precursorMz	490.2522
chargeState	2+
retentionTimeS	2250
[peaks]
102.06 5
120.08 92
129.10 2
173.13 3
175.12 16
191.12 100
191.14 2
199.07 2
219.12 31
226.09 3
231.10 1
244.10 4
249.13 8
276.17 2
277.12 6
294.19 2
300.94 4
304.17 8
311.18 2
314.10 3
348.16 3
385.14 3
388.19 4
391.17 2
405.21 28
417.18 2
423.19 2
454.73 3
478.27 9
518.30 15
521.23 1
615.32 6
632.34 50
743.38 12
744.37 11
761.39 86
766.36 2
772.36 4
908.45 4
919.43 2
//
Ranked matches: {"AFENLTER": "99%"}
Monoisotopic mass: 978.4771 Da
Matched intensity: 92%
Bonds covered: 7 of 7
Stretches of unproven order: none
Labelled peaks: 191.12: a2, 120.08: immonium F, 761.39: y6, 632.34: y5, 219.12: b2, 405.21: y3, 175.12: y1, 518.30: y4, 743.38: y6-H2O, 744.37: y6-NH3, 304.17: y2, 249.13: int. FE-CO, 277.12: int. FE, 615.32: y5-NH3, 102.06: immonium E, 244.10: int. EN, 388.19: y3-NH3, 908.45: y7, 348.16: b3, 226.09: int. EN-H2O, 454.73: y7++, 391.17: int. FEN, 231.10: int. TE

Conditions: The enzyme used for digestion was trypsin. The mass spectrometer used was Q Exactive HF-X, with HCD as the fragmentation method.